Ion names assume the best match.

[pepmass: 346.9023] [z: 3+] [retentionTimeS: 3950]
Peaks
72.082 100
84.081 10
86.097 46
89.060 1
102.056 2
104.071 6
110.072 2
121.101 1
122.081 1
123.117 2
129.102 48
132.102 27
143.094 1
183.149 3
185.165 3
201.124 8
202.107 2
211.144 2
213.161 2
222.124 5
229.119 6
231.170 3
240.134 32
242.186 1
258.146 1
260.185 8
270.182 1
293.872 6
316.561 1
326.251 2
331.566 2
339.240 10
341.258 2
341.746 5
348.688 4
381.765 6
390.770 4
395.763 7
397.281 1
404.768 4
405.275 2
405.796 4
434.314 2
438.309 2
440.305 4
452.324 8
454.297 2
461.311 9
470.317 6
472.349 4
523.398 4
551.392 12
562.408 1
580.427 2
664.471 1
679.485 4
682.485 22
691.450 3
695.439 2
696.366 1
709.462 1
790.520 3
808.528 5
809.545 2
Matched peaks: 132.102 -> y1 +L, 231.170 -> y2 +V, 472.349 -> y4 +KL, 682.485 -> y6 +PL, 341.746 -> y6(2+), 405.796 -> y7(2+) +K, 470.317 -> y8(2+) +E, 229.119 -> b2 +VE, 695.439 -> b6, 808.528 -> b7 +L, 404.768 -> b7(2+), 454.297 -> b8(2+) +V, 213.161 -> y2-H2O, 397.281 -> y7-NH3(2+), 461.311 -> y8-H2O(2+), 790.520 -> b7-H2O, 395.763 -> b7-H2O(2+), 201.124 -> a2, 183.149 -> internal PL-CO, 211.144 -> internal PL, 240.134 -> internal EK-H2O, 242.186 -> internal LK, 258.146 -> internal EK, 339.240 -> internal KPL, 452.324 -> internal PLKL, 551.392 -> internal PLKLV, 72.082 -> imm(V), 84.081 -> imm(K-NH3), 86.097 -> imm(L/I), 102.056 -> imm(E)
Best candidate: VEKPLKLVL
Match confidence: firm, 99%
Theoretical neutral mass: 1037.6849 Da; Mass error: +0.2 ppm; Explained intensity: 72%; Backbone bonds with an ion: 7 of 8; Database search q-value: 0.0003; Organism: Homo sapiens; Order taken from the database: P4-L5

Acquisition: The sample was obtained from Homo sapiens. Sample conditions: strain: HMy2.C1R transfected with HLA-B*40:02; material: B lymphoblastoid cells; extract: HLA class I-bound peptides (W6/32 immunoaffinity, acid elution). A protease was not used on the sample before the peptides were measured. The instrument was Q Exactive, and the fragmentation method was HCD.